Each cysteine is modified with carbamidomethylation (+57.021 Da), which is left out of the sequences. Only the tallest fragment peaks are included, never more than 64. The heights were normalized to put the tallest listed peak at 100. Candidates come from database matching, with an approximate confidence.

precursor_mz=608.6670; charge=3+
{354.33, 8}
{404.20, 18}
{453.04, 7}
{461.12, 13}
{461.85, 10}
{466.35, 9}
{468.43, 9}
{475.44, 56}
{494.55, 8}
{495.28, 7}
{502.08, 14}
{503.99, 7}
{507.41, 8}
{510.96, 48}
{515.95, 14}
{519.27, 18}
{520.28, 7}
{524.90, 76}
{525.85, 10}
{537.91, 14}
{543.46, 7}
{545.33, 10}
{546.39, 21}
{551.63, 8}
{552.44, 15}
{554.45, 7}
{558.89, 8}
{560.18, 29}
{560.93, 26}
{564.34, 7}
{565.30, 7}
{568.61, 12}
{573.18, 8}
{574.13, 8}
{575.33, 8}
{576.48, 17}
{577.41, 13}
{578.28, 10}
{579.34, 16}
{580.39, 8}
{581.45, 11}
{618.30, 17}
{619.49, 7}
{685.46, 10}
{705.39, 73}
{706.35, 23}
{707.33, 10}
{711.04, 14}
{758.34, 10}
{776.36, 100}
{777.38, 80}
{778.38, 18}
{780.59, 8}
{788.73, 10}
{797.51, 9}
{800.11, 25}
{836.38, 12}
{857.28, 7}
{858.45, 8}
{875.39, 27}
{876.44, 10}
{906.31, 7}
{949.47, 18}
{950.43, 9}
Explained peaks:
m/z 404.20: y4
m/z 519.27: y5
m/z 618.30: y6
m/z 705.39: y7
m/z 776.36: y8
m/z 495.28: y10^2
m/z 354.33: b7^2
m/z 836.38: b8
m/z 949.47: b9
m/z 475.44: b9^2
m/z 524.90: b10^2
m/z 711.04: b14^2
m/z 758.34: y8-H2O
m/z 858.45: y9-NH3
m/z 466.35: b9-H2O^2
m/z 520.28: y5 isotope
m/z 619.49: y6 isotope
m/z 706.35: y7 isotope
m/z 950.43: b9 isotope
Leading candidate: GAHLKAEELVASVDVGTK (0.99)
PTMs: none
Elemental formula: C79H134N22O27
Calculated mass: 1822.9789 Da
Explained intensity: 43%
Cleavages seen: 8 of 17
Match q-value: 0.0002
Protein match: Paraflagellar rod protein 3 (TCDM_07792, V5BDW8)
Taxon: Trypanosoma cruzi
Residues whose order the peaks leave open: G1-E7, V15-K18

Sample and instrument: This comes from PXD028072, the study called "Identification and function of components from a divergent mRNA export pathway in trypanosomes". Derived from Trypanosoma cruzi Dm28c. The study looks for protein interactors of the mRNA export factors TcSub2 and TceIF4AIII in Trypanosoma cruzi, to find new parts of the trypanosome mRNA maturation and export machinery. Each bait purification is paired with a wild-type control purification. Sample details: strain: Dm28c; genotype: wild type. The sample was digested using trypsin. Acquired on LTQ Orbitrap XL ETD. Fragments were measured at unit resolution, so match them within 0.5 m/z.